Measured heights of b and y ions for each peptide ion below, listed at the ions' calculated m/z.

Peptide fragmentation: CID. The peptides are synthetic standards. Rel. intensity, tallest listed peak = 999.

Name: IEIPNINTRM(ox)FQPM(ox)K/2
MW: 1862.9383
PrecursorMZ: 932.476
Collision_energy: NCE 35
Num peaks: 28
391.20 403 y3+
453.27 19 b4+
519.26 19 y4+
526.30 38 b9++
567.31 38 b5+
649.32 58 y10++
666.33 38 y5+
673.35 77 b11++
680.40 58 b6+
737.38 58 b12++
754.87 999 y12++
785.91 115 b13++
794.44 77 b7+
811.41 903 y13++
813.36 58 y6+
859.42 154 b14++
875.93 77 y14++
895.49 58 b8+
969.46 38 y7+
1051.59 96 b9+
1070.51 77 y8+
1184.56 115 y9+
1198.62 38 b10+
1297.64 38 y10+
1345.69 135 b11+
1411.68 19 y11+
1473.75 884 b12+
1508.73 135 y12+

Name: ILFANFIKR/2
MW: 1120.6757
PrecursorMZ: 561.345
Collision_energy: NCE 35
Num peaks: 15
175.12 40 y1+
227.18 120 b2+
303.21 40 y2+
339.21 30 y5++
374.24 70 b3+
416.30 50 y3+
445.28 20 b4+
448.26 999 y7++
504.80 230 y8++
677.41 170 y5+
706.39 20 b6+
748.45 260 y6+
819.48 20 b7+
895.51 599 y7+
1008.60 20 y8+

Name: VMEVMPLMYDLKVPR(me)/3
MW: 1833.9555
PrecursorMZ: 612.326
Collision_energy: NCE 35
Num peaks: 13
231.12 60 b2+
286.19 10 y2+
360.16 50 b3+
452.77 10 y7++
459.23 60 b4+
518.29 20 y8++
574.83 10 y9++
590.27 90 b5+
623.35 220 y10++
688.88 260 y11++
738.41 260 y12++
802.93 999 y13++
868.45 60 y14++

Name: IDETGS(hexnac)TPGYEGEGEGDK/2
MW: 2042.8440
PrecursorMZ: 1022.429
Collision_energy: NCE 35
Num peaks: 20
319.16 20 y3+
448.20 20 y4+
459.21 40 b4+
505.23 80 y5+
691.29 120 y7+
793.33 20 y14++
806.34 60 b6+
820.33 90 y8+
908.37 50 y16++
965.89 20 y17++
983.40 40 y9+
1004.44 220 b8+
1040.42 40 y10+
1137.47 999 y11+
1224.53 10 b10+
1238.52 140 y12+
1353.57 10 b11+
1528.63 10 y13+
1585.65 20 y14+
1897.75 10 b17+

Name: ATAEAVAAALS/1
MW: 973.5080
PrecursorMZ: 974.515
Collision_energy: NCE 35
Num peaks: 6
543.28 20 b6+
614.31 20 b7+
685.35 110 b8+
756.39 430 b9+
869.47 999 b10+
903.48 20 y10+

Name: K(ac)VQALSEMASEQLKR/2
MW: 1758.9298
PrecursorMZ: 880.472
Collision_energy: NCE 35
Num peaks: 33
270.18 50 b2+
303.21 20 y2+
398.24 110 b3+
399.72 10 b7++
416.30 40 y3+
465.24 20 b8++
469.28 120 b4+
544.36 130 y4+
582.36 90 b5+
589.80 20 y10++
646.34 20 y11++
669.39 30 b6+
672.83 10 b12++
673.40 110 y5+
681.86 40 y12++
745.89 310 y13++
760.43 330 y6+
795.42 70 y14++
798.44 60 b7+
831.47 320 y7+
929.48 40 b8+
962.51 350 y8+
1000.51 70 b9+
1087.55 20 b10+
1091.55 270 y9+
1178.58 999 y10+
1216.59 20 b11+
1291.67 340 y11+
1344.65 40 b12+
1362.70 280 y12+
1457.73 50 b13+
1490.76 190 y13+
1585.83 20 b14+

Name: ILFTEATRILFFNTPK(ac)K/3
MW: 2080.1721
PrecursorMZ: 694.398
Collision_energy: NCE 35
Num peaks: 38
227.18 80 b2+
317.22 30 y2+
374.24 40 b3+
388.72 30 y6++
414.27 210 y3+
462.25 130 y7++
466.76 270 b8++
475.29 20 b4+
515.32 140 y4+
518.79 60 y8++
523.31 300 b9++
575.34 30 y9++
579.85 679 b10++
604.33 70 b5+
629.36 240 y5+
653.39 519 y10++
675.37 60 b6+
703.91 50 y11++
726.92 150 b12++
739.43 150 y12++
776.43 350 y6+
783.94 120 b13++
803.95 90 y13++
834.46 160 b14++
854.48 220 y14++
882.99 40 b15++
923.50 629 y7+
928.01 999 y15++
932.52 140 b8+
968.04 250 b16++
984.55 40 y16++
1036.58 100 y8+
1045.60 300 b9+
1149.67 20 y9+
1158.69 210 b10+
1305.77 80 y10+
1452.82 10 b12+
1566.87 20 b13+